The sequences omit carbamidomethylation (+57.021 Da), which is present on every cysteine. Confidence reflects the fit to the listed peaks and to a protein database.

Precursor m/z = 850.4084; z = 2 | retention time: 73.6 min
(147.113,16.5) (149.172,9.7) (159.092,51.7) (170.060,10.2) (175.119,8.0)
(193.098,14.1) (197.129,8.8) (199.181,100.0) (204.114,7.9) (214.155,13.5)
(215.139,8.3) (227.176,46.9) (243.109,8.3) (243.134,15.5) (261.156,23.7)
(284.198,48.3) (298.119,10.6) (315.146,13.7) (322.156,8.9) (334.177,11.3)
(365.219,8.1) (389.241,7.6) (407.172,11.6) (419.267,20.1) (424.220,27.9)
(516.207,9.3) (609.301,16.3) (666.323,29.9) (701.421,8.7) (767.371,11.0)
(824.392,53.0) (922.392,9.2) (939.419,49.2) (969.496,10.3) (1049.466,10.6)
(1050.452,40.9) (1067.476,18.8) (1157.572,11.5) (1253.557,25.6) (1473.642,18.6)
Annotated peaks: 147.113 (y1), 159.092 (imm. W), 199.181 (a2), 227.176 (b2), 243.109 (internal GGQ), 261.156 (y2), 284.198 (b3), 315.146 (internal WQ), 334.177 (internal IGY), 407.172 (internal GYW), 424.220 (y3), 609.301 (y5), 666.323 (y6), 767.371 (y7), 824.392 (y8), 922.392 (y9-NH3), 939.419 (y9), 1049.466 (y10-H2O), 1050.452 (y10-NH3), 1067.476 (y10), 1253.557 (y11), 1473.642 (y13)
Putative IDs:
1. IIGYWQDGTGGQYNK | very high
Modifications: none; Precursor error: +1.2 ppm; Explained intensity: 77%; Bond coverage: 12 of 14; Protein match: tRNA (guanine-N(1)-)-methyltransferase C-terminal domain-containing protein (HMPREF0397_2116, D5RFY1); Protein positions: 62-76; Taxon: Fusobacterium nucleatum; Measured neutral mass: 1698.802 Da

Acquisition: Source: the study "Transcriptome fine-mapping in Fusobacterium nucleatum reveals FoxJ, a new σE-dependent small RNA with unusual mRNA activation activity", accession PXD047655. The biological material was derived from Fusobacterium nucleatum subsp. nucleatum ATCC 23726. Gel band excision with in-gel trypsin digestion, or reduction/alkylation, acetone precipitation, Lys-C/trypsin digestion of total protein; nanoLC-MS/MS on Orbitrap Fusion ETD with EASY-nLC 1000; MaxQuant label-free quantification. Protease used: trypsin. Spectra were acquired by HCD fragmentation; the instrument was Orbitrap Fusion.